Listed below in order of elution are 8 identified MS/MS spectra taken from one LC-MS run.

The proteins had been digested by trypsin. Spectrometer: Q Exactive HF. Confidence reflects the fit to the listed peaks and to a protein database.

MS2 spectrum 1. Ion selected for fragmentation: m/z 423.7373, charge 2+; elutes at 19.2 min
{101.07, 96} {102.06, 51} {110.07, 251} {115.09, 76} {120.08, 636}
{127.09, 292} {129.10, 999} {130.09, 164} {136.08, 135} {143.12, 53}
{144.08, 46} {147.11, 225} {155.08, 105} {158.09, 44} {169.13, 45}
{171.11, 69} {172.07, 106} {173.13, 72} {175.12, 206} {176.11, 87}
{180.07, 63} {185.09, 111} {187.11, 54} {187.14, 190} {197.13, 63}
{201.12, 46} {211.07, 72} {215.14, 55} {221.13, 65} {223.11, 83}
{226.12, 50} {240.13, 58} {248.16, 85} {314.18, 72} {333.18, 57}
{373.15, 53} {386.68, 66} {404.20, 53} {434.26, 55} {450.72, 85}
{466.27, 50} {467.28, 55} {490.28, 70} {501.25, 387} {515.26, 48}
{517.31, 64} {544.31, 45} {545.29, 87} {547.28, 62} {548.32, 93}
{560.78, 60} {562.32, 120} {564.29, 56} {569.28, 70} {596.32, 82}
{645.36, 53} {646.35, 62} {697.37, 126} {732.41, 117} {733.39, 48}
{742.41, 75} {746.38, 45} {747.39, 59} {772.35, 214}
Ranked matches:
  NGIQSVTK (0.90)
Peak labels:
{101.07, 96}[immonium Q] {102.06, 51}[unassigned] {110.07, 251}[unassigned] {115.09, 76}[unassigned] {120.08, 636}[unassigned]
{127.09, 292}[unassigned] {129.10, 999}[y1-H2O] {130.09, 164}[y1-NH3] {136.08, 135}[unassigned] {143.12, 53}[unassigned]
{144.08, 46}[a2] {147.11, 225}[y1] {155.08, 105}[unassigned] {158.09, 44}[unassigned] {169.13, 45}[unassigned]
{171.11, 69}[unassigned] {172.07, 106}[b2] {173.13, 72}[unassigned] {175.12, 206}[unassigned] {176.11, 87}[unassigned]
{180.07, 63}[unassigned] {185.09, 111}[unassigned] {187.11, 54}[unassigned] {187.14, 190}[unassigned] {197.13, 63}[unassigned]
{201.12, 46}[unassigned] {211.07, 72}[unassigned] {215.14, 55}[unassigned] {221.13, 65}[unassigned] {223.11, 83}[unassigned]
{226.12, 50}[unassigned] {240.13, 58}[unassigned] {248.16, 85}[y2] {314.18, 72}[unassigned] {333.18, 57}[unassigned]
{373.15, 53}[unassigned] {386.68, 66}[unassigned] {404.20, 53}[unassigned] {434.26, 55}[y4] {450.72, 85}[unassigned]
{466.27, 50}[unassigned] {467.28, 55}[unassigned] {490.28, 70}[unassigned] {501.25, 387}[unassigned] {515.26, 48}[unassigned]
{517.31, 64}[unassigned] {544.31, 45}[y5-H2O] {545.29, 87}[y5-NH3] {547.28, 62}[unassigned] {548.32, 93}[unassigned]
{560.78, 60}[unassigned] {562.32, 120}[y5] {564.29, 56}[unassigned] {569.28, 70}[unassigned] {596.32, 82}[unassigned]
{645.36, 53}[unassigned] {646.35, 62}[unassigned] {697.37, 126}[unassigned] {732.41, 117}[unassigned] {733.39, 48}[unassigned]
{742.41, 75}[unassigned] {746.38, 45}[unassigned] {747.39, 59}[unassigned] {772.35, 214}[unassigned]

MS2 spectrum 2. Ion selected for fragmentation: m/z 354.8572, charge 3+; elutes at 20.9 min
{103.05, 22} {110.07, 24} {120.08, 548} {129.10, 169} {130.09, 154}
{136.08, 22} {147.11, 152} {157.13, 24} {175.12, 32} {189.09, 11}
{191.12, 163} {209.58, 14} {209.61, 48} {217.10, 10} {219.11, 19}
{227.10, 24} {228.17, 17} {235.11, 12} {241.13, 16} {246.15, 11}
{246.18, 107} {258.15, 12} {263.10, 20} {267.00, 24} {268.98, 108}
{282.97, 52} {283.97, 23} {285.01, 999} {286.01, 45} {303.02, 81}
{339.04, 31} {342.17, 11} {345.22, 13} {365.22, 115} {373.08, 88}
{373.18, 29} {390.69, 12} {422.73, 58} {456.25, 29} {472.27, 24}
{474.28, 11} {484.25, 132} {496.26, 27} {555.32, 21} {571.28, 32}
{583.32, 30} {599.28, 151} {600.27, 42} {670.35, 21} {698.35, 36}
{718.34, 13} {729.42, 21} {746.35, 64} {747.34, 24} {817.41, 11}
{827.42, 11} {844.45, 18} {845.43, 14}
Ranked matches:
  AFDTRPEVK (0.99)
Peak labels:
{103.05, 22}[unassigned] {110.07, 24}[unassigned] {120.08, 548}[immonium F] {129.10, 169}[y1-H2O] {130.09, 154}[y1-NH3]
{136.08, 22}[unassigned] {147.11, 152}[y1] {157.13, 24}[unassigned] {175.12, 32}[unassigned] {189.09, 11}[unassigned]
{191.12, 163}[a2] {209.58, 14}[unassigned] {209.61, 48}[unassigned] {217.10, 10}[unassigned] {219.11, 19}[b2]
{227.10, 24}[unassigned] {228.17, 17}[y2-H2O] {235.11, 12}[unassigned] {241.13, 16}[unassigned] {246.15, 11}[unassigned]
{246.18, 107}[y2] {258.15, 12}[unassigned] {263.10, 20}[unassigned] {267.00, 24}[unassigned] {268.98, 108}[unassigned]
{282.97, 52}[unassigned] {283.97, 23}[unassigned] {285.01, 999}[unassigned] {286.01, 45}[unassigned] {303.02, 81}[unassigned]
{339.04, 31}[unassigned] {342.17, 11}[unassigned] {345.22, 13}[unassigned] {365.22, 115}[y6^2+] {373.08, 88}[unassigned]
{373.18, 29}[int. DTR] {390.69, 12}[unassigned] {422.73, 58}[y7^2+] {456.25, 29}[unassigned] {472.27, 24}[y4]
{474.28, 11}[unassigned] {484.25, 132}[int. TRPE] {496.26, 27}[y8^2+] {555.32, 21}[unassigned] {571.28, 32}[unassigned]
{583.32, 30}[unassigned] {599.28, 151}[unassigned] {600.27, 42}[unassigned] {670.35, 21}[unassigned] {698.35, 36}[unassigned]
{718.34, 13}[unassigned] {729.42, 21}[y6] {746.35, 64}[unassigned] {747.34, 24}[unassigned] {817.41, 11}[unassigned]
{827.42, 11}[y7-NH3] {844.45, 18}[y7] {845.43, 14}[unassigned]

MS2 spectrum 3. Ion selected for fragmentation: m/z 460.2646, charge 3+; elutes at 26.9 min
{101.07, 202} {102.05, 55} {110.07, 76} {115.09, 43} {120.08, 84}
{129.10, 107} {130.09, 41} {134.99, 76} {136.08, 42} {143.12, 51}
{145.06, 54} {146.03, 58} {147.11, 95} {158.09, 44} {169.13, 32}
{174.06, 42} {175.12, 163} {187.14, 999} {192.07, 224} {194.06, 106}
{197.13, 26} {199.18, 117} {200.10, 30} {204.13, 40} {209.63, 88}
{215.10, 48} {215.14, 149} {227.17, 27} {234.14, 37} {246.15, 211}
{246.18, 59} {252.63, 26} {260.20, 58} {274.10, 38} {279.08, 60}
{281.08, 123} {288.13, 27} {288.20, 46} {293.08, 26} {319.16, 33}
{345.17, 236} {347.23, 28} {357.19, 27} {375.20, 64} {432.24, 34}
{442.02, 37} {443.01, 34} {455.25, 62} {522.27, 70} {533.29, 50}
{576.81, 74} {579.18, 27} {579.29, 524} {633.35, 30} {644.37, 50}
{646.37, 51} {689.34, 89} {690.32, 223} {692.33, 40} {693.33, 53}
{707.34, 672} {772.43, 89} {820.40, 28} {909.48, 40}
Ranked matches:
  IIAATHQNLELR (0.90)
Peak labels:
{101.07, 202}[immonium Q] {102.05, 55}[immonium E] {110.07, 76}[immonium H] {115.09, 43}[unassigned] {120.08, 84}[unassigned]
{129.10, 107}[unassigned] {130.09, 41}[unassigned] {134.99, 76}[unassigned] {136.08, 42}[unassigned] {143.12, 51}[unassigned]
{145.06, 54}[unassigned] {146.03, 58}[unassigned] {147.11, 95}[unassigned] {158.09, 44}[y1-NH3] {169.13, 32}[unassigned]
{174.06, 42}[unassigned] {175.12, 163}[y1] {187.14, 999}[unassigned] {192.07, 224}[unassigned] {194.06, 106}[unassigned]
{197.13, 26}[unassigned] {199.18, 117}[a2] {200.10, 30}[unassigned] {204.13, 40}[unassigned] {209.63, 88}[unassigned]
{215.10, 48}[unassigned] {215.14, 149}[unassigned] {227.17, 27}[b2] {234.14, 37}[unassigned] {246.15, 211}[unassigned]
{246.18, 59}[unassigned] {252.63, 26}[unassigned] {260.20, 58}[unassigned] {274.10, 38}[unassigned] {279.08, 60}[unassigned]
{281.08, 123}[unassigned] {288.13, 27}[unassigned] {288.20, 46}[y2] {293.08, 26}[unassigned] {319.16, 33}[unassigned]
{345.17, 236}[unassigned] {347.23, 28}[unassigned] {357.19, 27}[unassigned] {375.20, 64}[unassigned] {432.24, 34}[unassigned]
{442.02, 37}[unassigned] {443.01, 34}[unassigned] {455.25, 62}[y7^2+] {522.27, 70}[unassigned] {533.29, 50}[unassigned]
{576.81, 74}[y10^2+] {579.18, 27}[unassigned] {579.29, 524}[unassigned] {633.35, 30}[y11^2+] {644.37, 50}[y5]
{646.37, 51}[unassigned] {689.34, 89}[unassigned] {690.32, 223}[unassigned] {692.33, 40}[unassigned] {693.33, 53}[unassigned]
{707.34, 672}[unassigned] {772.43, 89}[y6] {820.40, 28}[unassigned] {909.48, 40}[y7]
Probably co-isolated: SGELTLDGK/2 at m/z 460.24, with b2 145.06, y1 147.11, y2 204.13, b3 274.10, y3 319.16, y4 432.24, y5 533.29, y6 646.37

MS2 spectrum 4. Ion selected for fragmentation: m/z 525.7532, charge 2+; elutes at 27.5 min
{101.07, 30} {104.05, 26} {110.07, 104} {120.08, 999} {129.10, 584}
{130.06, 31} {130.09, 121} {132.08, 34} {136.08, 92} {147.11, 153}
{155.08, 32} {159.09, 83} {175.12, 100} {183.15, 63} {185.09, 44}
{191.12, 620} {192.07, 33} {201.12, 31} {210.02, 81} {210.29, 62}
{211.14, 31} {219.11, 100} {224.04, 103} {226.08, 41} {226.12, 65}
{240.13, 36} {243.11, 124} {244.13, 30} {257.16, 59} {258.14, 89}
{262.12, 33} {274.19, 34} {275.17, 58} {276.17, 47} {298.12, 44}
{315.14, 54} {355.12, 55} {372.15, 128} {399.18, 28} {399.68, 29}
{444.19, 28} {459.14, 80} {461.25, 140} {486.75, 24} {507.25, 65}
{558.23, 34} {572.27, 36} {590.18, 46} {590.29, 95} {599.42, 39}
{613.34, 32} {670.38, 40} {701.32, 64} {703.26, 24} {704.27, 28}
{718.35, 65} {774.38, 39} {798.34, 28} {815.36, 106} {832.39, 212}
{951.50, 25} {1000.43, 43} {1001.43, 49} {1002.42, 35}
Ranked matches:
  AFNQEWQK (0.99)
Peak labels:
{101.07, 30}[immonium Q] {104.05, 26}[unassigned] {110.07, 104}[unassigned] {120.08, 999}[immonium F] {129.10, 584}[y1-H2O]
{130.06, 31}[unassigned] {130.09, 121}[y1-NH3] {132.08, 34}[unassigned] {136.08, 92}[unassigned] {147.11, 153}[y1]
{155.08, 32}[unassigned] {159.09, 83}[immonium W] {175.12, 100}[unassigned] {183.15, 63}[unassigned] {185.09, 44}[unassigned]
{191.12, 620}[a2] {192.07, 33}[unassigned] {201.12, 31}[unassigned] {210.02, 81}[unassigned] {210.29, 62}[unassigned]
{211.14, 31}[unassigned] {219.11, 100}[b2] {224.04, 103}[unassigned] {226.08, 41}[unassigned] {226.12, 65}[unassigned]
{240.13, 36}[unassigned] {243.11, 124}[int. NQ] {244.13, 30}[unassigned] {257.16, 59}[y2-H2O] {258.14, 89}[y2-NH3]
{262.12, 33}[int. FN] {274.19, 34}[unassigned] {275.17, 58}[y2] {276.17, 47}[unassigned] {298.12, 44}[unassigned]
{315.14, 54}[b3-H2O] {355.12, 55}[unassigned] {372.15, 128}[int. NQE] {399.18, 28}[unassigned] {399.68, 29}[unassigned]
{444.19, 28}[b4-NH3] {459.14, 80}[unassigned] {461.25, 140}[y3] {486.75, 24}[unassigned] {507.25, 65}[unassigned]
{558.23, 34}[int. NQEW] {572.27, 36}[y4-H2O] {590.18, 46}[unassigned] {590.29, 95}[y4] {599.42, 39}[unassigned]
{613.34, 32}[unassigned] {670.38, 40}[unassigned] {701.32, 64}[y5-NH3] {703.26, 24}[unassigned] {704.27, 28}[unassigned]
{718.35, 65}[y5] {774.38, 39}[unassigned] {798.34, 28}[unassigned] {815.36, 106}[y6-NH3] {832.39, 212}[y6]
{951.50, 25}[unassigned] {1000.43, 43}[unassigned] {1001.43, 49}[unassigned] {1002.42, 35}[unassigned]

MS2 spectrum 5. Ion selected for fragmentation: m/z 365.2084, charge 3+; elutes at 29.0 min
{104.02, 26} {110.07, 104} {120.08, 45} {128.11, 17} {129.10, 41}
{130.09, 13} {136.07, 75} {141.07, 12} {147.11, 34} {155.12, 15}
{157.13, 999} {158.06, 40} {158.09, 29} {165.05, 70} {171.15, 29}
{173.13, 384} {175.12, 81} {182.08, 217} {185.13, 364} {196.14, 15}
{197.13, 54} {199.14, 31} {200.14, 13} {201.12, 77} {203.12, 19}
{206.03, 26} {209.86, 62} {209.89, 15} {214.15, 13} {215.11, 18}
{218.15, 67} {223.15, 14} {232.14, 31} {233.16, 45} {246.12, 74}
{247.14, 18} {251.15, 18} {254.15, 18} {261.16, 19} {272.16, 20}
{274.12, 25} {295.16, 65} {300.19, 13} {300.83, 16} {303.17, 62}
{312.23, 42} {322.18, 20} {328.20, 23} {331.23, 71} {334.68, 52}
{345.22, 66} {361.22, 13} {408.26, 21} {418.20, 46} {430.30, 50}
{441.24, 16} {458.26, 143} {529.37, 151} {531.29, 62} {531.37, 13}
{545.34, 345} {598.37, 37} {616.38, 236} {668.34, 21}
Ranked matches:
  QLALHIDGAR (0.90)
Peak labels:
{104.02, 26}[unassigned] {110.07, 104}[immonium H] {120.08, 45}[unassigned] {128.11, 17}[unassigned] {129.10, 41}[unassigned]
{130.09, 13}[unassigned] {136.07, 75}[unassigned] {141.07, 12}[unassigned] {147.11, 34}[unassigned] {155.12, 15}[unassigned]
{157.13, 999}[unassigned] {158.06, 40}[unassigned] {158.09, 29}[y1-NH3] {165.05, 70}[unassigned] {171.15, 29}[unassigned]
{173.13, 384}[unassigned] {175.12, 81}[y1] {182.08, 217}[unassigned] {185.13, 364}[unassigned] {196.14, 15}[unassigned]
{197.13, 54}[unassigned] {199.14, 31}[unassigned] {200.14, 13}[unassigned] {201.12, 77}[unassigned] {203.12, 19}[unassigned]
{206.03, 26}[unassigned] {209.86, 62}[unassigned] {209.89, 15}[unassigned] {214.15, 13}[a2] {215.11, 18}[unassigned]
{218.15, 67}[unassigned] {223.15, 14}[unassigned] {232.14, 31}[unassigned] {233.16, 45}[unassigned] {246.12, 74}[unassigned]
{247.14, 18}[unassigned] {251.15, 18}[unassigned] {254.15, 18}[unassigned] {261.16, 19}[unassigned] {272.16, 20}[unassigned]
{274.12, 25}[unassigned] {295.16, 65}[unassigned] {300.19, 13}[unassigned] {300.83, 16}[unassigned] {303.17, 62}[y3]
{312.23, 42}[unassigned] {322.18, 20}[unassigned] {328.20, 23}[unassigned] {331.23, 71}[unassigned] {334.68, 52}[y6^2+]
{345.22, 66}[unassigned] {361.22, 13}[unassigned] {408.26, 21}[b4-H2O] {418.20, 46}[y4] {430.30, 50}[unassigned]
{441.24, 16}[unassigned] {458.26, 143}[unassigned] {529.37, 151}[unassigned] {531.29, 62}[y5] {531.37, 13}[unassigned]
{545.34, 345}[unassigned] {598.37, 37}[unassigned] {616.38, 236}[unassigned] {668.34, 21}[y6]

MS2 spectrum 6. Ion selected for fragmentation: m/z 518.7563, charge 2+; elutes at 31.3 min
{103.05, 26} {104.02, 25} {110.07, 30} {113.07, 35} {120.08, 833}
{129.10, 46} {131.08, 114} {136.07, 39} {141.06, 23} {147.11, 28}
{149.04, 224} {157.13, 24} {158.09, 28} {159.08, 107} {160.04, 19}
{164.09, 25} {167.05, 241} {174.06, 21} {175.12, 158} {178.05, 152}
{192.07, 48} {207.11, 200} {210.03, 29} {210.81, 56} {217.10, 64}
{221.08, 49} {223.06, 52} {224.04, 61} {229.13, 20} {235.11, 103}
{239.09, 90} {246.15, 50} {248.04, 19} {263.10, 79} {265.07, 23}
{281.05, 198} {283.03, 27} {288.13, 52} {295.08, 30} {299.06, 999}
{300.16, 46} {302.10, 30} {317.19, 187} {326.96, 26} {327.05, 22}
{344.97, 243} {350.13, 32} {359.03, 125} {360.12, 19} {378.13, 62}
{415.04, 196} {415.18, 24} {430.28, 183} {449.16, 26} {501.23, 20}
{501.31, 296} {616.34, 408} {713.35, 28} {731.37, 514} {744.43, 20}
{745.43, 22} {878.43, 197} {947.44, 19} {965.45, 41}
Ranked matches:
  ASFDDAIAAR (0.99)
Peak labels:
{103.05, 26}[unassigned] {104.02, 25}[unassigned] {110.07, 30}[unassigned] {113.07, 35}[unassigned] {120.08, 833}[immonium F]
{129.10, 46}[unassigned] {131.08, 114}[a2] {136.07, 39}[unassigned] {141.06, 23}[b2-H2O] {147.11, 28}[unassigned]
{149.04, 224}[unassigned] {157.13, 24}[unassigned] {158.09, 28}[y1-NH3] {159.08, 107}[b2] {160.04, 19}[unassigned]
{164.09, 25}[unassigned] {167.05, 241}[unassigned] {174.06, 21}[unassigned] {175.12, 158}[y1] {178.05, 152}[unassigned]
{192.07, 48}[unassigned] {207.11, 200}[int. SF-CO] {210.03, 29}[unassigned] {210.81, 56}[unassigned] {217.10, 64}[int. SF-H2O]
{221.08, 49}[unassigned] {223.06, 52}[unassigned] {224.04, 61}[unassigned] {229.13, 20}[y2-NH3] {235.11, 103}[int. SF]
{239.09, 90}[unassigned] {246.15, 50}[y2] {248.04, 19}[unassigned] {263.10, 79}[int. FD] {265.07, 23}[unassigned]
{281.05, 198}[unassigned] {283.03, 27}[unassigned] {288.13, 52}[b3-H2O] {295.08, 30}[unassigned] {299.06, 999}[unassigned]
{300.16, 46}[y3-NH3] {302.10, 30}[int. DDA] {317.19, 187}[y3] {326.96, 26}[unassigned] {327.05, 22}[unassigned]
{344.97, 243}[unassigned] {350.13, 32}[int. SFD] {359.03, 125}[unassigned] {360.12, 19}[unassigned] {378.13, 62}[int. FDD]
{415.04, 196}[unassigned] {415.18, 24}[int. DDAI] {430.28, 183}[y4] {449.16, 26}[int. FDDA] {501.23, 20}[unassigned]
{501.31, 296}[y5] {616.34, 408}[y6] {713.35, 28}[y7-H2O] {731.37, 514}[y7] {744.43, 20}[unassigned]
{745.43, 22}[unassigned] {878.43, 197}[y8] {947.44, 19}[unassigned] {965.45, 41}[unassigned]

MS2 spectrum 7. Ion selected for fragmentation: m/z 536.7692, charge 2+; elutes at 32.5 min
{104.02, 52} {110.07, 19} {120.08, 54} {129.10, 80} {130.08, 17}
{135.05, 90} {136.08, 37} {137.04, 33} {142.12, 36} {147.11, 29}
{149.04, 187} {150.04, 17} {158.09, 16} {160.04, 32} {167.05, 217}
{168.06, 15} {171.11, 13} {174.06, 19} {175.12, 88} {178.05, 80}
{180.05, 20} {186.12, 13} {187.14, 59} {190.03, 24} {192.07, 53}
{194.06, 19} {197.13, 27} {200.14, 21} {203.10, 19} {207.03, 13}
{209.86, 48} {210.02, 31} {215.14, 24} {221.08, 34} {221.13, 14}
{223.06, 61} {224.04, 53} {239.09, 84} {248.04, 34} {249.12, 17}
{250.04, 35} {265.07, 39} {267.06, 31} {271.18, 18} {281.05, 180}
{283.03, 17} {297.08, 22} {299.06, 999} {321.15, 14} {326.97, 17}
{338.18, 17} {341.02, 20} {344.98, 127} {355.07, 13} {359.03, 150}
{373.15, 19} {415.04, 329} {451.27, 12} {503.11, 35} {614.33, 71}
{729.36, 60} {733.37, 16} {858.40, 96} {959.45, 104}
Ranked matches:
  ITEDYLYR (0.90)
Peak labels:
{104.02, 52}[unassigned] {110.07, 19}[unassigned] {120.08, 54}[unassigned] {129.10, 80}[unassigned] {130.08, 17}[unassigned]
{135.05, 90}[unassigned] {136.08, 37}[immonium Y] {137.04, 33}[unassigned] {142.12, 36}[unassigned] {147.11, 29}[unassigned]
{149.04, 187}[unassigned] {150.04, 17}[unassigned] {158.09, 16}[y1-NH3] {160.04, 32}[unassigned] {167.05, 217}[unassigned]
{168.06, 15}[unassigned] {171.11, 13}[unassigned] {174.06, 19}[unassigned] {175.12, 88}[y1] {178.05, 80}[unassigned]
{180.05, 20}[unassigned] {186.12, 13}[unassigned] {187.14, 59}[a2] {190.03, 24}[unassigned] {192.07, 53}[unassigned]
{194.06, 19}[unassigned] {197.13, 27}[b2-H2O] {200.14, 21}[unassigned] {203.10, 19}[unassigned] {207.03, 13}[unassigned]
{209.86, 48}[unassigned] {210.02, 31}[unassigned] {215.14, 24}[b2] {221.08, 34}[unassigned] {221.13, 14}[unassigned]
{223.06, 61}[unassigned] {224.04, 53}[unassigned] {239.09, 84}[unassigned] {248.04, 34}[unassigned] {249.12, 17}[unassigned]
{250.04, 35}[unassigned] {265.07, 39}[unassigned] {267.06, 31}[unassigned] {271.18, 18}[unassigned] {281.05, 180}[unassigned]
{283.03, 17}[unassigned] {297.08, 22}[unassigned] {299.06, 999}[unassigned] {321.15, 14}[y2-NH3] {326.97, 17}[unassigned]
{338.18, 17}[y2] {341.02, 20}[unassigned] {344.98, 127}[unassigned] {355.07, 13}[unassigned] {359.03, 150}[unassigned]
{373.15, 19}[unassigned] {415.04, 329}[unassigned] {451.27, 12}[y3] {503.11, 35}[unassigned] {614.33, 71}[y4]
{729.36, 60}[y5] {733.37, 16}[unassigned] {858.40, 96}[y6] {959.45, 104}[y7]

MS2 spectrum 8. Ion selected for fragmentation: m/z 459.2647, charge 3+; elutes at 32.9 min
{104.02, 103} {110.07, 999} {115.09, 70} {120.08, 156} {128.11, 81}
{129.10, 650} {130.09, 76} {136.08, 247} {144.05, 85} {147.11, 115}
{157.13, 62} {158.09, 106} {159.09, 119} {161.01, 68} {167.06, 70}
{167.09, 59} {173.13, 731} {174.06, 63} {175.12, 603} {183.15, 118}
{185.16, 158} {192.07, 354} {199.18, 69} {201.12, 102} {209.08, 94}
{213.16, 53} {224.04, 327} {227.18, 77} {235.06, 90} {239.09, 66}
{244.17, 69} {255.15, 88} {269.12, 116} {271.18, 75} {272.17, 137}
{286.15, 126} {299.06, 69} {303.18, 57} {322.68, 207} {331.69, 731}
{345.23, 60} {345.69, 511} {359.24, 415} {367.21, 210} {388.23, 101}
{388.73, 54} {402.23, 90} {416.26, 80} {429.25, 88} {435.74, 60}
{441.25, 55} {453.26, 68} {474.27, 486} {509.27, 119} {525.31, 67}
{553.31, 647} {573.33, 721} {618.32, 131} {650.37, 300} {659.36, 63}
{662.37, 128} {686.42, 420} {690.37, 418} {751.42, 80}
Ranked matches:
  ERPIGHLVDALR (0.99)
Peak labels:
{104.02, 103}[unassigned] {110.07, 999}[immonium H] {115.09, 70}[unassigned] {120.08, 156}[unassigned] {128.11, 81}[unassigned]
{129.10, 650}[unassigned] {130.09, 76}[unassigned] {136.08, 247}[unassigned] {144.05, 85}[unassigned] {147.11, 115}[unassigned]
{157.13, 62}[unassigned] {158.09, 106}[y1-NH3] {159.09, 119}[unassigned] {161.01, 68}[unassigned] {167.06, 70}[unassigned]
{167.09, 59}[unassigned] {173.13, 731}[unassigned] {174.06, 63}[unassigned] {175.12, 603}[y1] {183.15, 118}[unassigned]
{185.16, 158}[int. LV-CO] {192.07, 354}[unassigned] {199.18, 69}[unassigned] {201.12, 102}[unassigned] {209.08, 94}[unassigned]
{213.16, 53}[int. LV] {224.04, 327}[unassigned] {227.18, 77}[unassigned] {235.06, 90}[unassigned] {239.09, 66}[unassigned]
{244.17, 69}[unassigned] {255.15, 88}[unassigned] {269.12, 116}[b2-NH3] {271.18, 75}[y2-NH3] {272.17, 137}[unassigned]
{286.15, 126}[b2] {299.06, 69}[unassigned] {303.18, 57}[unassigned] {322.68, 207}[unassigned] {331.69, 731}[unassigned]
{345.23, 60}[unassigned] {345.69, 511}[b6^2+] {359.24, 415}[y3] {367.21, 210}[unassigned] {388.23, 101}[unassigned]
{388.73, 54}[unassigned] {402.23, 90}[b7^2+] {416.26, 80}[unassigned] {429.25, 88}[unassigned] {435.74, 60}[unassigned]
{441.25, 55}[unassigned] {453.26, 68}[p-H2O^3+] {474.27, 486}[y4] {509.27, 119}[b9^2+] {525.31, 67}[a5]
{553.31, 647}[b5] {573.33, 721}[y5] {618.32, 131}[unassigned] {650.37, 300}[unassigned] {659.36, 63}[unassigned]
{662.37, 128}[a6] {686.42, 420}[y6] {690.37, 418}[b6] {751.42, 80}[unassigned]